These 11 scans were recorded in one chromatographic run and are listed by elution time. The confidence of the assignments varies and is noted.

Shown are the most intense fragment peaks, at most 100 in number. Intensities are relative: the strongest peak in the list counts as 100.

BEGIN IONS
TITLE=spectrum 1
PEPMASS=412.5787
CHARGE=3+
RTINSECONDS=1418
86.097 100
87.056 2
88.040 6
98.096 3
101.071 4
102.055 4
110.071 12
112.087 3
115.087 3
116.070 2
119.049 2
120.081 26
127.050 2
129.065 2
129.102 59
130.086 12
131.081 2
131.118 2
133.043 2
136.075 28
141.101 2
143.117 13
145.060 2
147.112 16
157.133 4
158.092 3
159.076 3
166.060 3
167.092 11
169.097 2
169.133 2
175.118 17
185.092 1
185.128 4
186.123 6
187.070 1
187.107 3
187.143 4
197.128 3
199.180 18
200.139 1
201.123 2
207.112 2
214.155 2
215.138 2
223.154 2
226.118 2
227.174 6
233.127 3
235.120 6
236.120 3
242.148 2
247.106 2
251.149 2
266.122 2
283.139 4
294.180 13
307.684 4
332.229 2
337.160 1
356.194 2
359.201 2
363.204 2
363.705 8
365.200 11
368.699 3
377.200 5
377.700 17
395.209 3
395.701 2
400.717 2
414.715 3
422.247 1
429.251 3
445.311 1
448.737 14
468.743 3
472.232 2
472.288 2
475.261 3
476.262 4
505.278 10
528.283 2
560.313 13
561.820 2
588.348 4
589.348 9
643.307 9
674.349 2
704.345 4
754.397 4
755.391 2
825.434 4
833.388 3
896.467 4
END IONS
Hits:
1. ILIAAH[Carbamidomethyl]GNTLR (75%)
Neutral mass: 1234.714 Da
Peak labels:
86.097  imm. L/I
87.056  imm. N
110.071  imm. H
112.087  imm. R-NH3
158.092  y1-NH3
175.118  y1
186.123  y3-H2O++
199.180  a2
227.174  b2
337.160  internal AAH[Carbamidomethyl]
377.700  y6++
448.737  y8++
505.278  y9++
560.313  y5
561.820  y10++
754.397  y6
825.434  y7
896.467  y8

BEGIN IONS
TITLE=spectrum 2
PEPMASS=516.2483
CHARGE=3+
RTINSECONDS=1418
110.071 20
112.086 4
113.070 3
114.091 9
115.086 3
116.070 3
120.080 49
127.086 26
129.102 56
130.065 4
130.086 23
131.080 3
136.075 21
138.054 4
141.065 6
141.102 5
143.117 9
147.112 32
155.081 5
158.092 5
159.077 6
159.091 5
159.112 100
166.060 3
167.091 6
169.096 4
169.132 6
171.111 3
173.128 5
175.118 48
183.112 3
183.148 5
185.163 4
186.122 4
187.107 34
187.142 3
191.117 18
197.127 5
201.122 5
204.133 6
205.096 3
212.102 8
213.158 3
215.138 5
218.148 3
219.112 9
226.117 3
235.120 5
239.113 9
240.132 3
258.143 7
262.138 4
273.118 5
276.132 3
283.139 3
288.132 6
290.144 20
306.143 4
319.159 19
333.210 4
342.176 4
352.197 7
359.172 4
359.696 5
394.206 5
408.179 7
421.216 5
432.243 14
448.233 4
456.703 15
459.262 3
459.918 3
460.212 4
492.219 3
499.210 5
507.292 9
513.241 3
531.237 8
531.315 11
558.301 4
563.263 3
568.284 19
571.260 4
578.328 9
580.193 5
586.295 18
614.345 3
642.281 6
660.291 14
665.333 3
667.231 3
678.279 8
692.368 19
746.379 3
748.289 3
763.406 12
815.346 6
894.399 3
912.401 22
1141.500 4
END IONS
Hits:
1. SVAFGTAPHDDDSVK with an M+1 precursor (90%)
Neutral mass: 1545.723 Da (M+1 peak)
Peak labels:
110.071  imm. H
120.080  imm. F
129.102  y1-H2O
130.086  y1-NH3
147.112  y1
159.112  a2
169.096  b2-H2O
187.107  b2
240.132  b3-H2O
258.143  b3
276.132  internal AFG
288.132  internal FGT-H2O
306.143  internal FGT
333.210  y3
408.179  y7++
448.233  y4
456.703  y8++
492.219  y9++
563.263  y5
571.260  y11++
580.193  internal PHDDD
667.231  internal PHDDDS
815.346  y7
894.399  y8-H2O
912.401  y8
1141.500  y11

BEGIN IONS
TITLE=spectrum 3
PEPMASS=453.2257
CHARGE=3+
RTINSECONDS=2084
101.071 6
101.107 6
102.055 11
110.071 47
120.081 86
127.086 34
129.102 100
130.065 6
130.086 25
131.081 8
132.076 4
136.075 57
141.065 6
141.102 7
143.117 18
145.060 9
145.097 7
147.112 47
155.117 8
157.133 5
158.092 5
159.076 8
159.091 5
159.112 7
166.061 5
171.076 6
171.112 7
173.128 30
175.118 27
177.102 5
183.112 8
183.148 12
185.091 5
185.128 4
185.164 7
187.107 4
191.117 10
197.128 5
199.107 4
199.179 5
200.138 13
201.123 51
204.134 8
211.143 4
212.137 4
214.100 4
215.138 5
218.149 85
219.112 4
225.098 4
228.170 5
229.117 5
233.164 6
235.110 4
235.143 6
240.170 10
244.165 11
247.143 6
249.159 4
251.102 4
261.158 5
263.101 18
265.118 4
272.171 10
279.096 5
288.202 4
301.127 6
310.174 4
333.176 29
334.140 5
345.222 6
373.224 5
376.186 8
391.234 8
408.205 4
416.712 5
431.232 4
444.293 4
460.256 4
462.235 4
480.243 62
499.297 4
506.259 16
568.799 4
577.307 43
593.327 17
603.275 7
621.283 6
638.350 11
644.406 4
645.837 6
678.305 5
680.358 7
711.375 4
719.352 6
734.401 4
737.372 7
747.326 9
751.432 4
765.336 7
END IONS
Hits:
1. KVYDN[Deamidated]GSLFDAK (99%)
Precursor error: -0.6 ppm
Neutral mass: 1356.655 Da
Peak labels:
101.107  a1
120.081  imm. F
129.102  y1-H2O
130.086  y1-NH3
136.075  imm. Y
145.060  internal GS
147.112  y1
200.138  y2-H2O
201.123  y2-NH3
211.143  b2-NH3
218.149  y2
228.170  b2
233.164  internal LF-CO
251.102  internal YD-CO
261.158  internal LF
263.101  internal FD
279.096  internal YD
333.176  y3
334.140  internal FDA
373.224  b3-H2O
376.186  internal LFD
391.234  b3
462.235  y4-H2O
480.243  y4
506.259  b4
593.327  y5
603.275  b5-H2O
621.283  b5
678.305  b6
680.358  y6
747.326  b7-H2O
765.336  b7

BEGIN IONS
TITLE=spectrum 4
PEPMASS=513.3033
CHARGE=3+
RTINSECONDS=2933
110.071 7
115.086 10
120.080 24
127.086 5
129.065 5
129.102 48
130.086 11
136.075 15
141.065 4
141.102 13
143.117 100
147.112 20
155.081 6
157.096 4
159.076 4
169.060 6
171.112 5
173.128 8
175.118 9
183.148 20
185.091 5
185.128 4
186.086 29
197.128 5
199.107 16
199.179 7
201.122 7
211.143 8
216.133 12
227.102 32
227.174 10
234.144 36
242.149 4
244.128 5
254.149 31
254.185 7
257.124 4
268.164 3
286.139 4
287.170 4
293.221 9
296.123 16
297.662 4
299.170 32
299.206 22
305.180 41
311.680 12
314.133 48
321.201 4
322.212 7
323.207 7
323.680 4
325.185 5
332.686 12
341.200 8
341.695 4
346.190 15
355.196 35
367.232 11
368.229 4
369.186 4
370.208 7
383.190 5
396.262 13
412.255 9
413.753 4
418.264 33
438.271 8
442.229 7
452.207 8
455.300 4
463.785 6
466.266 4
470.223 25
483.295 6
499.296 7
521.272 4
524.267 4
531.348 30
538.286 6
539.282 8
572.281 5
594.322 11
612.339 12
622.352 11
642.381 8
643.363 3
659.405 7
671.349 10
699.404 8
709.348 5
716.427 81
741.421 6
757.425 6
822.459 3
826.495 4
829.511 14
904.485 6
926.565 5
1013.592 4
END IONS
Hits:
1. [Carbamidomethyl]-IKPESPLGQLLASK (85%)
Precursor error: +0.3 ppm
Neutral mass: 1536.888 Da
Peak labels:
129.102  y1-H2O
130.086  y1-NH3
141.065  internal AS-H2O
141.102  b2-H2O++
143.117  a1
147.112  y1
157.096  internal SP-CO
159.076  internal AS
171.112  b1
183.148  internal PL-CO
185.091  internal SP
185.128  internal LA
186.086  internal GQ
199.107  internal PE-CO
199.179  internal LL-CO
201.122  y4-NH3++
211.143  internal PL
216.133  y2-H2O
227.102  internal PE
227.174  internal LL
234.144  y2
242.149  internal QL
254.149  b4-H2O++
268.164  internal PLG
287.170  y3-H2O
296.123  internal PES-H2O
297.662  b5-H2O++
299.170  internal LGQ
299.206  b2
305.180  y3
314.133  internal PES
321.201  y6-H2O++
346.190  b6-H2O++
355.196  b6++
396.262  b3
412.255  internal LGQL
418.264  y4
442.229  internal KPES
463.785  y9++
524.267  internal PESPL
531.348  y5
594.322  b5-H2O
642.381  y6-NH3
659.405  y6
699.404  y7-NH3
716.427  y7
829.511  y8
926.565  y9
1013.592  y10

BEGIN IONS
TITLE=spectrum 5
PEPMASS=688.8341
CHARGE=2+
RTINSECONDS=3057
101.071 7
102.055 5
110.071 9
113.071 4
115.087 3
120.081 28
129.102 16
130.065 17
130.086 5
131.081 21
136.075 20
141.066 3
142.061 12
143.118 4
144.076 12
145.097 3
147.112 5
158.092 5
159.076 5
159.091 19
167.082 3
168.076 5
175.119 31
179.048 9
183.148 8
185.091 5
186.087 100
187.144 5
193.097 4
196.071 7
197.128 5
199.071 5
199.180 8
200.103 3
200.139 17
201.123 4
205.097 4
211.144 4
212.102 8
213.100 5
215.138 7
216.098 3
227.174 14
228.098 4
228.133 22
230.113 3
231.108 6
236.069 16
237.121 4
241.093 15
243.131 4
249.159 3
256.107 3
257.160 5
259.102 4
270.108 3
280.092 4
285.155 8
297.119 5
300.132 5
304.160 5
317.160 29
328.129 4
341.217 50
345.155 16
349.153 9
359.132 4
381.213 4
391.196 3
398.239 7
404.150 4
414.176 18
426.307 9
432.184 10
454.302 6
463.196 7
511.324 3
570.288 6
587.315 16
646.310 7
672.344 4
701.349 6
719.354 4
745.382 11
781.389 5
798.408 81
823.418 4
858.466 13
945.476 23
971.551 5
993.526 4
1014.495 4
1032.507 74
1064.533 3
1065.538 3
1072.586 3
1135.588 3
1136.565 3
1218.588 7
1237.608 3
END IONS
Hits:
1. [Carbamidomethyl]-TWSFPNPSVER (70%)
Neutral mass: 1375.654 Da
Peak labels:
102.055  imm. E
120.081  imm. F
131.081  a1
158.092  y1-NH3
159.076  b1
159.091  imm. W
175.119  y1
285.155  y5-H2O++
304.160  y2
317.160  a2
345.155  b2
391.196  y7-NH3++
414.176  b3-H2O
432.184  b3
570.288  y5-NH3
587.315  y5
701.349  y6
798.408  y7
945.476  y8
1014.495  y9-H2O
1032.507  y9
1218.588  y10

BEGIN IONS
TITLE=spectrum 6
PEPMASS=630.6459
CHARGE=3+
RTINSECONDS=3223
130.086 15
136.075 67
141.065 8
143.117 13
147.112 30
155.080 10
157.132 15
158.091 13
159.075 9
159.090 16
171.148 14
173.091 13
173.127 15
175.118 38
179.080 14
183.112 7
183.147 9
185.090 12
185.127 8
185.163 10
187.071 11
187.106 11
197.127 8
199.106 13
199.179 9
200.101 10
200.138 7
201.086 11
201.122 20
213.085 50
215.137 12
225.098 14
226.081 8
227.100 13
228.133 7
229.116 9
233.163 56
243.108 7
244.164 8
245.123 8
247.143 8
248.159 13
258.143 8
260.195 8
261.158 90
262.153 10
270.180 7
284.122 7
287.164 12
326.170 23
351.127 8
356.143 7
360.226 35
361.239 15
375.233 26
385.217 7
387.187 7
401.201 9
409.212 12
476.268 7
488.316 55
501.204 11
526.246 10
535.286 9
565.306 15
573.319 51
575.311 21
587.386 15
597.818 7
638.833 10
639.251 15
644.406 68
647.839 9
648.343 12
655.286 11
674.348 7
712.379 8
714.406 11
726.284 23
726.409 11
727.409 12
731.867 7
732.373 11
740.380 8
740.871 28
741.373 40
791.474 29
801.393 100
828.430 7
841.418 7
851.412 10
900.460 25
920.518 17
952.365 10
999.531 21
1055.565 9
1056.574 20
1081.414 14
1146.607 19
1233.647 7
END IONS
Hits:
1. QNEFHSPEEFGVLLSR with an M+1 precursor (99%)
Neutral mass: 1888.916 Da (M+1 peak)
Peak labels:
158.091  y1-NH3
175.118  y1
225.098  b2-H2O
226.081  b2-NH3
243.108  b2
245.123  y2-NH3
262.153  y2
270.180  internal GVL
356.143  internal PEE
375.233  y3
488.316  y4
501.204  b4-H2O
587.386  y5
639.251  b5-NH3
644.406  y6
726.284  b6-NH3
791.474  y7
920.518  y8
952.365  b8-NH3
1081.414  b9-NH3
1146.607  y10
1233.647  y11

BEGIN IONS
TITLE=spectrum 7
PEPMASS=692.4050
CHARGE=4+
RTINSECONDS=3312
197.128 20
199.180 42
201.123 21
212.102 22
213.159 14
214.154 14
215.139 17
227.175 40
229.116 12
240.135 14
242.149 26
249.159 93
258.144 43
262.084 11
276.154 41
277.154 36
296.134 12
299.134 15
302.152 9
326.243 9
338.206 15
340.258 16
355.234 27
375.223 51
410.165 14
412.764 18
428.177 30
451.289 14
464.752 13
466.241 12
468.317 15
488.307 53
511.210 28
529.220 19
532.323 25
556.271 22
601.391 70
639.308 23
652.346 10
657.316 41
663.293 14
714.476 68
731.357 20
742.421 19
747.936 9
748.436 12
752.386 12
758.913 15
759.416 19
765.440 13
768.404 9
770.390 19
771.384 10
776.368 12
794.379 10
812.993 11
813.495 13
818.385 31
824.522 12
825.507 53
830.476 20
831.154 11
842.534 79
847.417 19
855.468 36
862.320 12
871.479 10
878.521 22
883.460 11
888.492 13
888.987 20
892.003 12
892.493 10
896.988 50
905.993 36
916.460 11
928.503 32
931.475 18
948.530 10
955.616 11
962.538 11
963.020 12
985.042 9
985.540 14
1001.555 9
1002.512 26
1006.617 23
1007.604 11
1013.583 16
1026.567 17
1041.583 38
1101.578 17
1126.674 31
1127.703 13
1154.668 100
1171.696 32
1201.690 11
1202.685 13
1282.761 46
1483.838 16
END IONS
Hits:
1. YLVRPNQGLIKPGGSETIQILLVEK with an M+1 precursor (99%)
Neutral mass: 2765.591 Da (M+1 peak)
Peak labels:
197.128  internal TI-H2O
199.180  internal LI-CO
201.123  internal VE-CO
212.102  internal PN
213.159  internal LV
214.154  internal IQ-CO
215.139  internal TI
227.175  internal LI
229.116  internal VE
242.149  internal IQ
249.159  a2
258.144  y2-H2O
276.154  y2
277.154  b2
299.134  internal PGGS
326.243  internal LLV
340.258  internal ILL
355.234  internal IQI
375.223  y3
412.764  y7-H2O++
428.177  internal PGGSE
464.752  b8++
468.317  internal IQIL
488.307  y4
532.323  b4
601.391  y5
714.476  y6
742.421  y14++
824.522  y7-H2O
825.507  y7-NH3
842.534  y7
855.468  b16++
871.479  b7
896.988  b17-H2O++
905.993  b17++
928.503  b8
955.616  y8
962.538  b18++
1013.583  a9
1026.567  b19++
1041.583  b9
1126.674  a10
1154.668  b10
1282.761  b11
1483.838  y14

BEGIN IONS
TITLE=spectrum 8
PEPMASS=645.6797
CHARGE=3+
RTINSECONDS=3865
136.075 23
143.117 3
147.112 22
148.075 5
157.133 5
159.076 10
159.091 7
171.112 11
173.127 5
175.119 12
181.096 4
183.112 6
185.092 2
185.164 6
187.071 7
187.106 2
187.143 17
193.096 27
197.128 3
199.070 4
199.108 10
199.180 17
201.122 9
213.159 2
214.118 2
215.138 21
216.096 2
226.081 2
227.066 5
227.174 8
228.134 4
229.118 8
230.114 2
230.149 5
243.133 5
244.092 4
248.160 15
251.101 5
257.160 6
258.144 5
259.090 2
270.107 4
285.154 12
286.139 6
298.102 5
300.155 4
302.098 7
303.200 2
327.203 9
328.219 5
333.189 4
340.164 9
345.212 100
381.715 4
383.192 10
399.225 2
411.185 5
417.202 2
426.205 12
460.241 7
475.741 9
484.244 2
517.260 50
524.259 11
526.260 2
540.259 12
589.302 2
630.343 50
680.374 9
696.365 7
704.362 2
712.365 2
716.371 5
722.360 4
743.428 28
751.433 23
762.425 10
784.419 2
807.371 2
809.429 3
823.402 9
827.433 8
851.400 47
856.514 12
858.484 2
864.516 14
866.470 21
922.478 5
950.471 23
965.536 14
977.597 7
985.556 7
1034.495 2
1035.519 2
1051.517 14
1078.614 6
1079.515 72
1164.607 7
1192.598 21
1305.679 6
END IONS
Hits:
1. [Carbamidomethyl]-YFRPTEVELLLGDPTK (70%)
Neutral mass: 1934.017 Da
Peak labels:
136.075  imm. Y
143.117  internal LG-CO
147.112  y1
171.112  internal LG
181.096  internal PT-H2O
193.096  a1
199.108  internal PT
199.180  internal LL-CO
201.122  internal EV-CO
215.138  internal EL-CO
227.174  internal LL
229.118  internal EV
230.149  y2-H2O
243.133  internal EL
248.160  y2
270.107  internal GDP
286.139  internal LGD
327.203  y3-H2O
340.164  a2
345.212  y3
383.192  internal LGDP
399.225  internal LLGD
417.202  b6-H2O++
426.205  b6++
460.241  y4
475.741  b7++
517.260  y5
524.259  b3
540.259  b8++
630.343  y6
722.360  b5
743.428  y7
823.402  a6
851.400  b6
856.514  y8
922.478  a7
950.471  b7
985.556  y9
1051.517  a8
1079.515  b8
1164.607  a9
1192.598  b9
1305.679  b10

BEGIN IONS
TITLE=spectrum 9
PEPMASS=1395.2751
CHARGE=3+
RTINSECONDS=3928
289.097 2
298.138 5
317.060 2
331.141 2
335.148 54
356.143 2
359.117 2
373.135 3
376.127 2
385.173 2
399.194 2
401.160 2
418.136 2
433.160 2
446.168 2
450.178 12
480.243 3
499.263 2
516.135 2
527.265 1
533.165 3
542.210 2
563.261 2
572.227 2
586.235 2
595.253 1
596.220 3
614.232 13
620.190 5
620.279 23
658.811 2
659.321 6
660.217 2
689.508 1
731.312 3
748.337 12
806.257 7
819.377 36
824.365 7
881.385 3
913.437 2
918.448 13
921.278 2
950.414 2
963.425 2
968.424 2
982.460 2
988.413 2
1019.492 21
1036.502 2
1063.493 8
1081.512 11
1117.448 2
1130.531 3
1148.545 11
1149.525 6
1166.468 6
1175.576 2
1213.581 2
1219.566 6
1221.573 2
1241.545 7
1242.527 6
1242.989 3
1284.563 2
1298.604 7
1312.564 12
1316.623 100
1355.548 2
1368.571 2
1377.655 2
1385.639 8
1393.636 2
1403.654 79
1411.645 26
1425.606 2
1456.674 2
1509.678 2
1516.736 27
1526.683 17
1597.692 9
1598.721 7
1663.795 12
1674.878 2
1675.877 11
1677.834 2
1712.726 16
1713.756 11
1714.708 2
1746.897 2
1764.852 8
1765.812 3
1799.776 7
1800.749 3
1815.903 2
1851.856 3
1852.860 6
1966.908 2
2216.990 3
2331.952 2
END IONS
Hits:
1. TGAC[Carbamidomethyl]SHPLGSIC[Carbamidomethyl]AVDADSC[Carbamidomethyl]QEDSTFLSPAETVAQGLDC[Carbamidomethyl]R with an M+1 precursor (99%)
Neutral mass: 4182.803 Da (M+1 peak)
Peak labels:
289.097  internal C[Carbamidomethyl]Q
298.138  internal PAE
331.141  internal C[Carbamidomethyl]AV
335.148  y2
356.143  b7++
373.135  internal QED
376.127  internal SC[Carbamidomethyl]Q
385.173  internal SPAE
418.136  internal C[Carbamidomethyl]QE
446.168  internal C[Carbamidomethyl]AVD
450.178  y3
533.165  internal C[Carbamidomethyl]QED
563.261  y4
586.235  a6
596.220  b6-H2O
614.232  b6
620.279  y5
658.811  y12++
731.312  y6-NH3
748.337  y6
819.377  y7
824.365  b8
881.385  b9
918.448  y8
950.414  b10-H2O
968.424  b10
1019.492  y9
1063.493  b11-H2O
1081.512  b11
1130.531  y10-H2O
1148.545  y10
1166.468  b22++
1219.566  y11
1241.545  b12
1284.563  y23-H2O++
1298.604  y12-H2O
1312.564  b13
1316.623  y12
1385.639  y13-H2O
1393.636  b14-H2O
1403.654  y13
1411.645  b14
1425.606  b27-NH3++
1516.736  y14
1526.683  b15
1597.692  b16
1663.795  y15
1712.726  b17
1764.852  y16
1799.776  b18
1851.856  y17
1852.860  y17 M+1
1966.908  y18
2331.952  b22

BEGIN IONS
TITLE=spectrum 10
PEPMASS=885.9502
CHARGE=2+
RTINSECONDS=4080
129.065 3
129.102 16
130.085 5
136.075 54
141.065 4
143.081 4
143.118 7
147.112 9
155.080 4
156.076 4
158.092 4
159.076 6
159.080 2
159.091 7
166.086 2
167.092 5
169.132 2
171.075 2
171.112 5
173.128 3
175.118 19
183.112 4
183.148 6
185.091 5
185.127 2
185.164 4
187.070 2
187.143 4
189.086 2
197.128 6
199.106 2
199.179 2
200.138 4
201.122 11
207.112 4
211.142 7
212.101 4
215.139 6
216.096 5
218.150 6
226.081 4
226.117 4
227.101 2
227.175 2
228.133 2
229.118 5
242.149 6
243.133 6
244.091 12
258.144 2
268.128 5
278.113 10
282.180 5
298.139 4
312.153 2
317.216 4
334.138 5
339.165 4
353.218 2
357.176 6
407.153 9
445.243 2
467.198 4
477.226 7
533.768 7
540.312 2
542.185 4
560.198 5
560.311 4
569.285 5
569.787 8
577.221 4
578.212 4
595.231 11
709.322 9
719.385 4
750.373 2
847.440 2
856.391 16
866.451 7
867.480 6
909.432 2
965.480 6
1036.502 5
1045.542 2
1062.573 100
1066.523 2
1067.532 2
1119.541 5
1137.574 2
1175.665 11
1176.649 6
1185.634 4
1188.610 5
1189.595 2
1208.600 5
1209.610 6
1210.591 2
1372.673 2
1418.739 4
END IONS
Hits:
1. STYNEIPVFTIAQMR with an M+1 precursor (99%)
Neutral mass: 1769.886 Da (M+1 peak)
Peak labels:
136.075  imm. Y
158.092  y1-NH3
171.075  b2-H2O
175.118  y1
189.086  b2
334.138  b3-H2O
339.165  internal NEI-H2O
357.176  internal NEI
407.153  internal YNE
445.243  internal PVFT
577.221  b5-H2O
578.212  b5-NH3
595.231  b5
719.385  y6
866.451  y7
1045.542  y9-NH3
1062.573  y9
1175.665  y10
1418.739  y12

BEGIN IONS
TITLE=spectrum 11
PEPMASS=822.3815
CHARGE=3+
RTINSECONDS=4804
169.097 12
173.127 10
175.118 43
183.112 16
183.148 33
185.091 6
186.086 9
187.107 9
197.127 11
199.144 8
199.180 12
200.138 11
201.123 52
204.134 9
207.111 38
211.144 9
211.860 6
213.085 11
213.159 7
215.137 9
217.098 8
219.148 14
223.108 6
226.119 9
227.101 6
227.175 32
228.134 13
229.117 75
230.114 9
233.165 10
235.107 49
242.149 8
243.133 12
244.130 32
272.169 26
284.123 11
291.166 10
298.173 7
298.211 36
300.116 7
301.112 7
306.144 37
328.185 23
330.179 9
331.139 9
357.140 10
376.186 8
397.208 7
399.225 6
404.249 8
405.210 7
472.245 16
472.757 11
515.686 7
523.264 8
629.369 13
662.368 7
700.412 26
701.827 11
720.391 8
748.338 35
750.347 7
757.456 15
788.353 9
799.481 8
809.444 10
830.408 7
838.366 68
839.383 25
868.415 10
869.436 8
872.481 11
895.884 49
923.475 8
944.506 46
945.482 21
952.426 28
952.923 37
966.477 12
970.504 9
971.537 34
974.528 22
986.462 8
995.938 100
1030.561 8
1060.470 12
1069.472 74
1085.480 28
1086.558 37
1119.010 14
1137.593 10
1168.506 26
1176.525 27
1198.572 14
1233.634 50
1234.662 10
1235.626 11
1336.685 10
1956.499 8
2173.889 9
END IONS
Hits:
1. IDVFSIDTGDIVGSFETC[Carbamidomethyl]NTPR, carrying a sodium ion in place of a proton (+21.982 Da) at an undetermined site (90%)
Neutral mass: 2464.123 Da
Peak labels:
175.118  y1
201.123  a2
226.119  internal VGS-H2O
229.117  b2
244.130  internal VGS
272.169  y2
328.185  b3
748.338  y6
838.366  y15++
895.884  y16++
952.426  y17++
952.923  y17++ M+1
995.938  y18++
1060.470  y19-H2O++
1069.472  y19++
1085.480  b10
1119.010  y20++
1168.506  y10
1176.525  y21++
1198.572  b11

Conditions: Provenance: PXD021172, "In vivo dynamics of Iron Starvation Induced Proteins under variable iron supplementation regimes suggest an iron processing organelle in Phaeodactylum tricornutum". The origin of the sample is Phaeodactylum tricornutum. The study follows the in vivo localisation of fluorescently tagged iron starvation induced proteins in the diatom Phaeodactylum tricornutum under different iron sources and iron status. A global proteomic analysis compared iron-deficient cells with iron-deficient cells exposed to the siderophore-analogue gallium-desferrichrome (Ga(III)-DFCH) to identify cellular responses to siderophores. Sample conditions: material: cells. The protease used was trypsin. Instrument: Q Exactive Plus.